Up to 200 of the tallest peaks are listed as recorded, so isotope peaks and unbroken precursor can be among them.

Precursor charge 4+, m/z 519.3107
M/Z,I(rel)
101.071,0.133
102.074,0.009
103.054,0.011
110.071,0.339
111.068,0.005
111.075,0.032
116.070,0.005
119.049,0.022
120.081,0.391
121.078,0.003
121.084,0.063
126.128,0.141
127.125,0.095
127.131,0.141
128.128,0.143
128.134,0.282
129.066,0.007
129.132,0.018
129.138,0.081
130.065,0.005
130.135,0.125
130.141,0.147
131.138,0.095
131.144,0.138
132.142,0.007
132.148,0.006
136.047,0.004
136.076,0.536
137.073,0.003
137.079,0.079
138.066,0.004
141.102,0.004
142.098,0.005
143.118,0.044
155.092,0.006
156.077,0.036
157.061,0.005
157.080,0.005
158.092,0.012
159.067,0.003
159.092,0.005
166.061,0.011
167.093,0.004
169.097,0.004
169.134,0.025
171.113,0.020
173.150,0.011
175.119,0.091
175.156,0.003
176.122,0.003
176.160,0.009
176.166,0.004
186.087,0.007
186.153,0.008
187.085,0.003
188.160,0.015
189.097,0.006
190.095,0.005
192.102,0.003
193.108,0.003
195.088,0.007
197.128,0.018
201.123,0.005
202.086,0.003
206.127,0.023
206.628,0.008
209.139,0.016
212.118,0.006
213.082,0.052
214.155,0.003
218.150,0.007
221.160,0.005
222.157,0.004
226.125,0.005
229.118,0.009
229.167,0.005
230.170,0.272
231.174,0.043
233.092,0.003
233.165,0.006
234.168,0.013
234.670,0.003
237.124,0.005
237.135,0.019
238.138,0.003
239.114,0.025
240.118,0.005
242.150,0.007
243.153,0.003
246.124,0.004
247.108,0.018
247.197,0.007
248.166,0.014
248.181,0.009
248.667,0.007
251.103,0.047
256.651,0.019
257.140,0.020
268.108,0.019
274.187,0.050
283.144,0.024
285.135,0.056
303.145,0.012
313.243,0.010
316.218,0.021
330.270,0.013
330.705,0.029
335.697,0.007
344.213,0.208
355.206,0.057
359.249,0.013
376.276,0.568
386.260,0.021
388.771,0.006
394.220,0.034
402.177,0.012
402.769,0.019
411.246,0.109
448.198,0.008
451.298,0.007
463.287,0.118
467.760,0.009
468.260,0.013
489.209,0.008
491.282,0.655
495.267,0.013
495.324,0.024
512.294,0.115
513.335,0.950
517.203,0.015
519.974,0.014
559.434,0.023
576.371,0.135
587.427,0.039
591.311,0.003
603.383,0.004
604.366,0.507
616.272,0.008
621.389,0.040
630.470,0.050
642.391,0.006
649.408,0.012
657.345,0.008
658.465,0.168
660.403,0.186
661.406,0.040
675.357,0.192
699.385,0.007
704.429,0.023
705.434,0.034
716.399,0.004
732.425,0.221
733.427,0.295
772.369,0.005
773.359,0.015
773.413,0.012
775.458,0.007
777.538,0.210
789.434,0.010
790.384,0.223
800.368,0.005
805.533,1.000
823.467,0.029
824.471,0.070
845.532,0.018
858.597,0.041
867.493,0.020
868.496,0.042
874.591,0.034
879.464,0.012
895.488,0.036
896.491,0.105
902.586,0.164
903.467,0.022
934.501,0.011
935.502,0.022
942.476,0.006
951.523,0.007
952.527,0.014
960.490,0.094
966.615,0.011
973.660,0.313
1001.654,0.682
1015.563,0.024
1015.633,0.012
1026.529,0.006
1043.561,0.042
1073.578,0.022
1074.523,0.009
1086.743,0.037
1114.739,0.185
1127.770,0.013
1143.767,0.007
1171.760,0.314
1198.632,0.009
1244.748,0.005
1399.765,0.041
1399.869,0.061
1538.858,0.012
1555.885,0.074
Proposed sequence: [+229.1629]-K[+229.1629]AFPVLGIDYTHVR - 99%
Chemical formula: C92[13C]8H158N22[15N]2O23; Monoisotopic mass: 2073.2141 Da; Mass error: -0.2 ppm; Bond coverage: 13 of 13; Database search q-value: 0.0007; Protein: Sodium/hydrogen exchanger 1 (SLC9A1, P19634); Species: Homo sapiens; Measured neutral mass: 2073.214 Da
Fragment ions: [(110.071, "immonium H"), (111.075, "immonium H M+1"), (120.081, "immonium F"), (121.084, "immonium F M+1"), (126.128, "tag reporter"), (127.125, "tag reporter"), (127.131, "tag reporter"), (128.128, "tag reporter"), (128.134, "tag reporter"), (129.132, "tag reporter"), (129.138, "tag reporter"), (130.135, "tag reporter"), (130.141, "tag reporter"), (131.138, "tag reporter"), (131.144, "tag reporter"), (132.142, "tag reporter M+1"), (132.148, "tag reporter M+1"), (136.076, "immonium Y"), (137.079, "immonium Y M+1"), (143.118, "LG-CO internal"), (158.092, "y1-NH3"), (169.134, "PV-CO internal"), (171.113, "LG internal"), (175.119, "y1"), (176.122, "y1 M+1"), (197.128, "PV internal"), (201.123, "ID-CO internal"), (206.127, "y3²⁺"), (206.628, "y3²⁺ M+1"), (209.139, "HV-CO internal"), (229.118, "ID internal"), (230.170, "tag ion"), (231.174, "tag ion M+1"), (237.135, "HV internal"), (238.138, "HV internal M+1"), (239.114, "TH internal"), (240.118, "TH internal M+1"), (256.651, "y4²⁺"), (274.187, "y2"), (394.220, "y3-NH3"), (402.177, "YTH internal"), (411.246, "y3"), (495.267, "y4-NH3"), (512.294, "y4"), (517.203, "DYTH internal"), (559.434, "a1"), (587.427, "b1"), (630.470, "a2"), (657.345, "y5-H2O"), (658.465, "b2"), (675.357, "y5"), (772.369, "y6-H2O"), (773.359, "y6-NH3"), (777.538, "a3"), (790.384, "y6"), (805.533, "b3"), (874.591, "a4"), (902.586, "b4"), (903.467, "y7"), (942.476, "y8-H2O"), (960.490, "y8"), (973.660, "a5"), (1001.654, "b5"), (1073.578, "y9"), (1086.743, "a6"), (1114.739, "b6"), (1143.767, "a7"), (1171.760, "b7"), (1399.869, "b9")]

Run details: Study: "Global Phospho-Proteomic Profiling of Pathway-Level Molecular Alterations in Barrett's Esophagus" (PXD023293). The sample was sourced from Homo sapiens. Conditions of this sample: material: esophageal biopsy; multiplexed: Barrett's esophagus, paired adjacent normal and non-Barrett's control biopsies. Proteins were cut into peptides with trypsin. Acquisition instrument: Q Exactive HF-X. These are deconvoluted peaks, so an ion of higher charge, the precursor included, can appear at its 1+ m/z.